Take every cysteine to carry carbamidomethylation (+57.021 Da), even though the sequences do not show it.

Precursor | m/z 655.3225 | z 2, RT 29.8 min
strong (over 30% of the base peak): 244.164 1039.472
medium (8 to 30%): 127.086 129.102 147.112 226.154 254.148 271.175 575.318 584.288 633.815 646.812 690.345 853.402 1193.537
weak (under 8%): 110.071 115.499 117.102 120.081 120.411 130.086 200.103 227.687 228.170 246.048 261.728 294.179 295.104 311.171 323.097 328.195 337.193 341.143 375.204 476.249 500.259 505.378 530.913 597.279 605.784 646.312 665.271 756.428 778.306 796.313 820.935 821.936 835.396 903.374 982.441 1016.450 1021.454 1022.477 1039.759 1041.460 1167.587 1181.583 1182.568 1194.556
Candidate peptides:
1. VK(carb)GEYDMTVPK [probable]
Mods: carbamylation on K2
Calculated monoisotopic mass: 1308.6384 Da
Mass error: -6.1 ppm
Backbone bonds with an ion: 8 of 10
From protein: Neuroblast differentiation-associated protein AHNAK (AHNAK, Q09666)
Position in protein: 960-970
Taxon: Homo sapiens
Matched peaks: {"y9": 1039.472, "y2": 244.164, "y1-H2O": 129.102, "b2": 271.175, "y7": 853.402, "b2-NH3": 254.148, "y10-NH3": 1193.537, "y2-H2O": 226.154, "y1": 147.112, "y6": 690.345, "parent-NH3²⁺": 646.812, "y5": 575.318, "y8": 982.441, "y10-NH3²⁺": 597.279, "b3-NH3": 311.171, "y10²⁺": 605.784, "parent-H2O²⁺": 646.312, "y1-NH3": 130.086, "y7-H2O": 835.396, "y9-H2O": 1021.454, "b3": 328.195}

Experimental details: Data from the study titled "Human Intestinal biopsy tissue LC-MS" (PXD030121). Origin (species): Homo sapiens. Cleavage enzyme: trypsin. Run on Orbitrap Exploris 480, fragmented with HCD.